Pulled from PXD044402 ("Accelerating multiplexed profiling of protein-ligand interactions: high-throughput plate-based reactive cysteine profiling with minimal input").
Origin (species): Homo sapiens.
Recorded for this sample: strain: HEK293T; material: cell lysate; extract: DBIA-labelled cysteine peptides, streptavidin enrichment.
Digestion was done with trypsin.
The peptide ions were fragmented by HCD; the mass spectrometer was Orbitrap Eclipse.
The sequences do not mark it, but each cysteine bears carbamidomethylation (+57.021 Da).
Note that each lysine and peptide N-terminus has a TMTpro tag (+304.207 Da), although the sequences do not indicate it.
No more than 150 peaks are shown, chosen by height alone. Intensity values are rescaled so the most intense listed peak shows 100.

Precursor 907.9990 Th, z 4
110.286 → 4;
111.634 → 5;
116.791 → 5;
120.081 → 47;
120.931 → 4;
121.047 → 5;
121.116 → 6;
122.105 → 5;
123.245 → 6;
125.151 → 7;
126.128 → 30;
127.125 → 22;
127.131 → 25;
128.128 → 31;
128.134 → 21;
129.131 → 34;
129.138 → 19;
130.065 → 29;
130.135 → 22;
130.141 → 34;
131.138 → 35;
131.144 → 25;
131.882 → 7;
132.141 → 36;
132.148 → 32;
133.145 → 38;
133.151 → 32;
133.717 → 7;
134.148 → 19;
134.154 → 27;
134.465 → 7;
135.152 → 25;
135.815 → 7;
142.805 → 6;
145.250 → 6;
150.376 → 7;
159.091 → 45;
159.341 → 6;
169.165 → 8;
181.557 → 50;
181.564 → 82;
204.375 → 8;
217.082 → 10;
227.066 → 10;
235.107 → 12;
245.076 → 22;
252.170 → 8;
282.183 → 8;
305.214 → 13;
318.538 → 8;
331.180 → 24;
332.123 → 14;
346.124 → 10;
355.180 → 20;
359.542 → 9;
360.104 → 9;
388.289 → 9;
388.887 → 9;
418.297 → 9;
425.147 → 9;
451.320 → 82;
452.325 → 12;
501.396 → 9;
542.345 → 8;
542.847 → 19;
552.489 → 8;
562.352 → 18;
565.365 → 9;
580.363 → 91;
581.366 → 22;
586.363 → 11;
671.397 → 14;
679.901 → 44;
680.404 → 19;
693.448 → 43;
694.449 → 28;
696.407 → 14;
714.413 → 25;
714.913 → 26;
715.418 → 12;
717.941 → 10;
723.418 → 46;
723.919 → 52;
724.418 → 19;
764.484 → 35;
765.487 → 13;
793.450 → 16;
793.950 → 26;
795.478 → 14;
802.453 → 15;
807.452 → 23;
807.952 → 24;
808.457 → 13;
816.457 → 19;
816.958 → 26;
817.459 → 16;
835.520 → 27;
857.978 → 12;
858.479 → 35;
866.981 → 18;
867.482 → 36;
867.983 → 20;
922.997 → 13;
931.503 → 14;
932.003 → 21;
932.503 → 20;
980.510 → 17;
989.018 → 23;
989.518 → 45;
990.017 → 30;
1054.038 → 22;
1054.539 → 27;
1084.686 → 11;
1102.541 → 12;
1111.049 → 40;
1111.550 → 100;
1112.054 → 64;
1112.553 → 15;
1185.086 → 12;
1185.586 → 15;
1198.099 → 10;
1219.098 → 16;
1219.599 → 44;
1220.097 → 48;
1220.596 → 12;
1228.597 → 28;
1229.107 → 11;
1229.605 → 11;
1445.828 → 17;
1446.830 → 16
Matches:
1. ERPALLVSSTSWTEDEDFSILLAALEK - 99%
Formula: C151[13C]14H264N34[15N]4O52; Calculated monoisotopic mass: 3627.9533 Da; Mass error: +3.7 ppm; Share of listed intensity explained: 74%; Bonds covered: 13 of 26; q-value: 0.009; From protein: Chitobiosyldiphosphodolichol beta-mannosyltransferase (ALG1, Q9BT22)
Marked peaks:
mz,ion
451.320,y1
580.363,y2
693.448,y3
764.484,y4
835.520,y5
542.345,b7 2+
679.901,b10 2+
1445.828,b11
723.418,b11 2+
816.457,b12 2+
866.981,b13 2+
931.503,b14 2+
989.018,b15 2+
1111.049,b17 2+
562.352,y2-H2O
714.413,b11-H2O 2+
807.452,b12-H2O 2+
857.978,b13-H2O 2+
922.997,b14-NH3 2+
980.510,b15-NH3 2+
1102.541,b17-NH3 2+
1219.098,b19-H2O 2+
1219.599,b19-NH3 2+
217.082,int(ED-CO)
227.066,int(ED-H2O)
235.107,int(FS)
245.076,int(ED)
282.183,int(PAL)
346.124,int(TED)
360.104,int(DED)
581.366,int(PALLVS)
120.081,immonium F
159.091,immonium W
305.214,cleaved tag
126.128,reporter ion
127.125,reporter ion
127.131,reporter ion
128.128,reporter ion
128.134,reporter ion
129.131,reporter ion
129.138,reporter ion
130.135,reporter ion
130.141,reporter ion
131.138,reporter ion
131.144,reporter ion
132.141,reporter ion
132.148,reporter ion
133.145,reporter ion
133.151,reporter ion
134.148,reporter ion
134.154,reporter ion
135.152,reporter ion
452.325,y1 13C
680.404,b10 2+ 13C
694.449,y3 13C
714.913,b11-H2O 2+ 13C
715.418,b11-H2O 2+ 13C2
723.919,b11 2+ 13C
724.418,b11 2+ 13C2
765.487,y4 13C
807.952,b12-H2O 2+ 13C
808.457,b12-H2O 2+ 13C2
816.958,b12 2+ 13C
817.459,b12 2+ 13C2
867.482,b13 2+ 13C
867.983,b13 2+ 13C2
932.003,b14 2+ 13C
932.503,b14 2+ 13C2
989.518,b15 2+ 13C
990.017,b15 2+ 13C2
1111.550,b17 2+ 13C
1112.054,b17 2+ 13C2
1112.553,b17 2+ 13C3
1220.097,b19-NH3 2+ 13C
1220.596,b19-NH3 2+ 13C2
1446.830,b11 13C